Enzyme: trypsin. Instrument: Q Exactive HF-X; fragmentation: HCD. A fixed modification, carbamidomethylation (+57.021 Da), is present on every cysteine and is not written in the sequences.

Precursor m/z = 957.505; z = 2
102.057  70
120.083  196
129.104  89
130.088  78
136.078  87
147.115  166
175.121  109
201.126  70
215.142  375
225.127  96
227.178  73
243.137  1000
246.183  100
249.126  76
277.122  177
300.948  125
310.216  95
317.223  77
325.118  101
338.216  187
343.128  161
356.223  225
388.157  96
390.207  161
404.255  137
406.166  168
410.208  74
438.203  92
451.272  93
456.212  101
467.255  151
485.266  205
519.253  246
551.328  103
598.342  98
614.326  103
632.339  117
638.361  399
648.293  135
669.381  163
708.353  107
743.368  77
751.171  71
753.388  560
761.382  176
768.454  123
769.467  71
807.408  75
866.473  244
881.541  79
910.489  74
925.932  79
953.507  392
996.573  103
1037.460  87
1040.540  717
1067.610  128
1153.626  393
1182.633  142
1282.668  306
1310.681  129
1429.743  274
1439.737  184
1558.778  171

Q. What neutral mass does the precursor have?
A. 1912.995 Da, obtained as 2 × (m/z − 1.00728).

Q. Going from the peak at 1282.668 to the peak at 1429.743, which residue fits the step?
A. For a gap of 147.075, the match is phenylalanine (F), with residue mass 147.068.

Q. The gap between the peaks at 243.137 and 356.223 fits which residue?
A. Difference 113.086, in line with leucine or isoleucine (L/I) (residue mass 113.084).

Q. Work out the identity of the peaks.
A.
147.115 → y1 +K
246.183 → y2 +V
317.223 → y3 +A
404.255 → y4 +S
551.328 → y5 +F
638.361 → y6 +S
753.388 → y7 +N[+0.9840]
866.473 → y8 +L
953.507 → y9 +S
1040.540 → y10 +S
1153.626 → y11 +L
1282.668 → y12 +E
1429.743 → y13 +F
1558.778 → y14 +E
243.137 → b2 +EL
356.223 → b3 +I
485.266 → b4 +E
632.339 → b5 +F
761.382 → b6 +E
129.104 → y1-H2O
130.088 → y1-NH3
225.127 → b2-H2O
467.255 → b4-H2O
614.326 → b5-H2O
743.368 → b6-H2O
102.057 → a1
215.142 → a2
201.126 → int LS
227.178 → int LI
249.126 → int EF-CO
277.122 → int EF
388.157 → int EFE-H2O
390.207 → int IEF
406.166 → int EFE
519.253 → int IEFE
120.083 → immonium F

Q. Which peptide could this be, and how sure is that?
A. ELIEFELSSLN[+0.9840]SFSAVK
Estimated confidence: 0.99

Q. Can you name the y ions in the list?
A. y1, y2, y3, y4, y5, y6, y7, y8, y9, y10, y11, y12, y13 and y14.

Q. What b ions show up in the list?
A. b2, b3, b4, b5 and b6.

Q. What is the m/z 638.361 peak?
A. m/z 638.361 represents y6, namely the last 6 residues (SFSAVK), charge 1+.

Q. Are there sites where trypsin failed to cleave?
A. No site was missed.